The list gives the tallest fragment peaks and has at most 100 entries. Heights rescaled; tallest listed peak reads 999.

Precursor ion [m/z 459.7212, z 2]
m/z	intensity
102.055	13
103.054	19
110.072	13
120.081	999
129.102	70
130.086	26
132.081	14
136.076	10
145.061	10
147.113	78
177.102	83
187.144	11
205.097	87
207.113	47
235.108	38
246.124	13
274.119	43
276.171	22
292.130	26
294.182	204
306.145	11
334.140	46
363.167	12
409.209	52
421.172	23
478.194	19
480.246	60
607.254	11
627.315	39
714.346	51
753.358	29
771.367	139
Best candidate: FGSFADFK (99%)
PTMs: none | Molecular formula: C45H59N9O12 | Mass error: -0.5 ppm | Backbone bonds with an ion: 7 of 7 | Measured neutral mass: 917.428 Da | Specificity: one end was not made by the enzyme
Peak labels:
  147.113 y1
  294.182 y2
  409.209 y3
  480.246 y4
  627.315 y5
  714.346 y6
  771.367 y7
  205.097 b2
  292.130 b3
  129.102 y1-H2O
  130.086 y1-NH3
  276.171 y2-H2O
  753.358 y7-H2O
  274.119 b3-H2O
  607.254 b6-H2O
  177.102 a2
  145.061 GS internal
  207.113 SF-CO internal
  235.108 SF internal
  306.145 SFA internal
  334.140 FAD internal
  363.167 GSFA internal
  421.172 SFAD internal
  120.081 immonium F

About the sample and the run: enzyme=trypsin. Ion dissociation was performed by HCD.